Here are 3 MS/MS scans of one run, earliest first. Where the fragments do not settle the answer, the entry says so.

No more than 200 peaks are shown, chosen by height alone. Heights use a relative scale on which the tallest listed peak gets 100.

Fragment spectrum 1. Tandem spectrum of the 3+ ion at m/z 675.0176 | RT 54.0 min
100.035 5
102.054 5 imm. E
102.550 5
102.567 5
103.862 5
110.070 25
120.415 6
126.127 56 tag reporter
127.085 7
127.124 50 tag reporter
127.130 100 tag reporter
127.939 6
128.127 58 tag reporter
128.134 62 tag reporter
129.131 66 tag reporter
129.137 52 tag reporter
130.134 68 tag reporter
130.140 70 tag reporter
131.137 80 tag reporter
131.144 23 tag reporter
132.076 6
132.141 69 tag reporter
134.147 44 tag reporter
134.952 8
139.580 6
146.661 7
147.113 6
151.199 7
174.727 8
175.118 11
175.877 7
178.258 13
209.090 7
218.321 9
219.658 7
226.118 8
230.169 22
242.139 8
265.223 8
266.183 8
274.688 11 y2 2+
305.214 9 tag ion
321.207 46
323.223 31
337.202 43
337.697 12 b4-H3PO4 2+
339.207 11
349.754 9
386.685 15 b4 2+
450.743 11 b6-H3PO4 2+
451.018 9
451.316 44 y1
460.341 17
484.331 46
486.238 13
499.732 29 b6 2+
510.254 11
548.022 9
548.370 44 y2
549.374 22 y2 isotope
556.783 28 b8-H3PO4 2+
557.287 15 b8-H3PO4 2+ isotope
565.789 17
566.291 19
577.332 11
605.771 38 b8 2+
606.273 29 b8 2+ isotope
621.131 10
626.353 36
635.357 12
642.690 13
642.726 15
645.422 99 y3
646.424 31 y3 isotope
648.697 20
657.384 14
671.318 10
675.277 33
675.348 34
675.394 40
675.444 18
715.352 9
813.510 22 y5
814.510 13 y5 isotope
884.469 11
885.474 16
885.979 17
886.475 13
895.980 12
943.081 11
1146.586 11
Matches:
- (tmtpro)-SGRS(ph)PEPDPAPPK(tmtpro), probable, 90%
- (tmtpro)-S(ph)GRSPEPDPAPPK(tmtpro), unlikely, 10%
The doubt is over which residue is modified.
Observed mass: 2022.031 Da

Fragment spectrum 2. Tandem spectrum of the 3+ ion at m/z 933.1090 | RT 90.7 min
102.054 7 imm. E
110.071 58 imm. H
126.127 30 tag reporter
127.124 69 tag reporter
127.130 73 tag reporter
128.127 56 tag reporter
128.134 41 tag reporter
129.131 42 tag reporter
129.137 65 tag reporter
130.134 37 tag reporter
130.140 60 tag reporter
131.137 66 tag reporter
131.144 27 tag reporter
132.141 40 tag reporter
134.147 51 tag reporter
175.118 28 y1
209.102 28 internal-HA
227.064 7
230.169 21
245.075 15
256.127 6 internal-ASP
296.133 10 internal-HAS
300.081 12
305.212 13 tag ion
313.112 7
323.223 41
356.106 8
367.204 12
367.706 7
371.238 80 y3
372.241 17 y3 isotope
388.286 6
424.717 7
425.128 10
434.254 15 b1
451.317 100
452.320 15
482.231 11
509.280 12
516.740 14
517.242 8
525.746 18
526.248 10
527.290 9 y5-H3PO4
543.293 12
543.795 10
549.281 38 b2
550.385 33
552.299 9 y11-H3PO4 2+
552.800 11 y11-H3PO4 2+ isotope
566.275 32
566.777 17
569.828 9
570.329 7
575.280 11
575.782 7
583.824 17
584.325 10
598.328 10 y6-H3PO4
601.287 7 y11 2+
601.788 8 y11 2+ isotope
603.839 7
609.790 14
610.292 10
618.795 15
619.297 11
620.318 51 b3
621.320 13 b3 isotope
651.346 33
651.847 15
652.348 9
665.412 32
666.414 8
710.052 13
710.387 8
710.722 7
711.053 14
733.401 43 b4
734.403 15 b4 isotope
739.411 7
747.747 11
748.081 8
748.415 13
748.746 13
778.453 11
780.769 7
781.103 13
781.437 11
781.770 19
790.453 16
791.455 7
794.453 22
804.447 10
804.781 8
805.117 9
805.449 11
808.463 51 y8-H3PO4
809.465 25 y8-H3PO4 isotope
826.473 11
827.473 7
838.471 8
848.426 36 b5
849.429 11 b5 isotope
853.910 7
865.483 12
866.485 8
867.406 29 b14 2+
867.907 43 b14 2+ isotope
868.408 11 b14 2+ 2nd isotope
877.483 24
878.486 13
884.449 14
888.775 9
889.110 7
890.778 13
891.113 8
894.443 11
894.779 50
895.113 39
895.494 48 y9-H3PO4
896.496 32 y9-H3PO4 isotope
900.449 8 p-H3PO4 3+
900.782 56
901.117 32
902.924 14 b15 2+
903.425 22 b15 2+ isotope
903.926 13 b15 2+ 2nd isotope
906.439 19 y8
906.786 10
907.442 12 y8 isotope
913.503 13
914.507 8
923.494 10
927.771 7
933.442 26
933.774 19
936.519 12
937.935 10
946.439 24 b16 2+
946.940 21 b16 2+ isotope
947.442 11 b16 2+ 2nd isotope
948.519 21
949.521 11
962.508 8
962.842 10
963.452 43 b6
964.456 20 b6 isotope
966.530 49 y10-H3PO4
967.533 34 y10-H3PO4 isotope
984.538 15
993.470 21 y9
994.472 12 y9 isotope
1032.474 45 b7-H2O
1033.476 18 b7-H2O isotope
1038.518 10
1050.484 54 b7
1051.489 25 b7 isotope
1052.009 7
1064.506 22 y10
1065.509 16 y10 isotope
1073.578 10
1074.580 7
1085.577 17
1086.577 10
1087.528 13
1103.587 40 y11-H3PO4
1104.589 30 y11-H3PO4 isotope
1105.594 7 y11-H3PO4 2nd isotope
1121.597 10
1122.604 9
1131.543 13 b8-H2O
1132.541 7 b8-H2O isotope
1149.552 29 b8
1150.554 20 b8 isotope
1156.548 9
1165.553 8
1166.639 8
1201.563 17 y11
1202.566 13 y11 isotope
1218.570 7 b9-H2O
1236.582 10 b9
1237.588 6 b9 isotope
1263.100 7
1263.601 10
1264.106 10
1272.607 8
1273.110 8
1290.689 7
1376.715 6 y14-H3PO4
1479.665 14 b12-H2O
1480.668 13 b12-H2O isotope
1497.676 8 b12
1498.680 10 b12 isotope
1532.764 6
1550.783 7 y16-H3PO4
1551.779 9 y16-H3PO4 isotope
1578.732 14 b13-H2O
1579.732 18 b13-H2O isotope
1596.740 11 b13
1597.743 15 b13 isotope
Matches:
- (tmtpro)-EDALDDSVSSSSVHASPLASS(ph)PVR, probable, 85%
- (tmtpro)-EDALDDSVSSSSVHASPLAS(ph)SPVR, unlikely, 15%
The doubt is over which residue is modified.
Observed mass: 2796.305 Da

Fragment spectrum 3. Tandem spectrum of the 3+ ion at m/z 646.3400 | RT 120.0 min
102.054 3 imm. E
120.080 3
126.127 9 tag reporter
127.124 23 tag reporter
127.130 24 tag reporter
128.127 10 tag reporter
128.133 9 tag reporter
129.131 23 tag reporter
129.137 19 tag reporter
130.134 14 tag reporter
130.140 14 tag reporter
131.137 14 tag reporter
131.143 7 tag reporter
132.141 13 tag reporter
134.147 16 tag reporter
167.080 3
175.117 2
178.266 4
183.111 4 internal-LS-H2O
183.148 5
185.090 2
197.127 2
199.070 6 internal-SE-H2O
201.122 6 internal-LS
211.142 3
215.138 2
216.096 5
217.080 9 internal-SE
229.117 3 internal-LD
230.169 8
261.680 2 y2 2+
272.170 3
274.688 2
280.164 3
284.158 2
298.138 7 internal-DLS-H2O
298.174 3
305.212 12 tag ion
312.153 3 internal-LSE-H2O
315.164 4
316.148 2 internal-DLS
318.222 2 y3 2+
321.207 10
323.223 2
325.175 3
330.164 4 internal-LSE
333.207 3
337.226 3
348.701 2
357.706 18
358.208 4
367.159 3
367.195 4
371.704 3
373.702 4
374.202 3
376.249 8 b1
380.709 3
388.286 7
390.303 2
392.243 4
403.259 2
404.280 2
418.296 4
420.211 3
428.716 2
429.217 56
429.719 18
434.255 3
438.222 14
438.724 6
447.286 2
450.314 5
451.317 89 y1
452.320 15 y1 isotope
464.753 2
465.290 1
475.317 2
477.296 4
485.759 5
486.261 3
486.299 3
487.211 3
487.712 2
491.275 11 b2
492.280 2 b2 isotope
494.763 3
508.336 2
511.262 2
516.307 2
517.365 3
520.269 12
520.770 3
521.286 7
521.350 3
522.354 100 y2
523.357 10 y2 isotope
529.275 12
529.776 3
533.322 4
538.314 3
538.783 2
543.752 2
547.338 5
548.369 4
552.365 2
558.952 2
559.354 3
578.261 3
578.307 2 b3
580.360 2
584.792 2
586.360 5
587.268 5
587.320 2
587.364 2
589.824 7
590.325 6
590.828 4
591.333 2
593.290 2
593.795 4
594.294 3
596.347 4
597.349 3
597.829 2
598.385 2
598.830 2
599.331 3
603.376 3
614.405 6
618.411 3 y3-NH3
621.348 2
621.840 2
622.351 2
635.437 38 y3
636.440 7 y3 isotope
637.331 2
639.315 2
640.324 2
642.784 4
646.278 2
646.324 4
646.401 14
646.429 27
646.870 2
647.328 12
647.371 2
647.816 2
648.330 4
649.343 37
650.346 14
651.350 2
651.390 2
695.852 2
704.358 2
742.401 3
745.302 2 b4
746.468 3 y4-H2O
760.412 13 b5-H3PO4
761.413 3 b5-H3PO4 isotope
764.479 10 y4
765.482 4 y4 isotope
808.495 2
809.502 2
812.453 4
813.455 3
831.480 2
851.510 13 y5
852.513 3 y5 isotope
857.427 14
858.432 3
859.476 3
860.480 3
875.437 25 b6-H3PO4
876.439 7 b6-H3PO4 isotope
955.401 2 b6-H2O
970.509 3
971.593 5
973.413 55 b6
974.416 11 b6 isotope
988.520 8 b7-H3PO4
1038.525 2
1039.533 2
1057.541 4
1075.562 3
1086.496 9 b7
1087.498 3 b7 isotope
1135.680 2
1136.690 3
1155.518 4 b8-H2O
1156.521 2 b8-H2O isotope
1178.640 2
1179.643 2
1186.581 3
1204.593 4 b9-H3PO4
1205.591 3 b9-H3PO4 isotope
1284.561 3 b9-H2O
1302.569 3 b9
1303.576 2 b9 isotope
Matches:
- (tmtpro)-ADSS(ph)LDLSELAK(tmtpro), possible, 55%
- (tmtpro)-ADS(ph)SLDLSELAK(tmtpro), possible, 45%
The doubt is over which residue is modified.
Observed mass: 1935.998 Da

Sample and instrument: Sample details: fraction: 6. Peptides were generated by digestion with trypsin. The peptide ions were fragmented by HCD.